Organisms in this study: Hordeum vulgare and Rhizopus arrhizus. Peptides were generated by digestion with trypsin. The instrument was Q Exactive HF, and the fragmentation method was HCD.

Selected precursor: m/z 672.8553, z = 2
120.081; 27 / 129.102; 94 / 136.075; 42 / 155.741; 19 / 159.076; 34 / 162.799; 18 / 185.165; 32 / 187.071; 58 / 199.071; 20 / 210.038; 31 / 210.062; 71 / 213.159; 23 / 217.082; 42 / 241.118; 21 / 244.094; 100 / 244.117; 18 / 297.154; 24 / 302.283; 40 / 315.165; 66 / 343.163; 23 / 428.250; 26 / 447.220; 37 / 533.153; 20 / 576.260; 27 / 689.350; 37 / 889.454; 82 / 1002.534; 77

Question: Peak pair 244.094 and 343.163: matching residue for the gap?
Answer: Difference 99.069, in line with valine (V) (residue mass 99.068).

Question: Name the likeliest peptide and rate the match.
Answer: GEGVLTVIENGEK (high, 99%)

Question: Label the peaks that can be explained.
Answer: 244.094: b3, 129.102: y1-H2O, 889.454: y8, 1002.534: y9, 315.165: y3-H2O, 187.071: b2, 447.220: y4, 689.350: y6, 159.076: a2, 185.165: VL-CO internal, 576.260: y5, 343.163: b4, 213.159: VL internal

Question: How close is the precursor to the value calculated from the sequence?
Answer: The calculated value is m/z 672.8539, and the resulting error is +2.1 ppm.

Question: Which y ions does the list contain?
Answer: y4, y5, y6, y8 and y9.

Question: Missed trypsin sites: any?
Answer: It has none.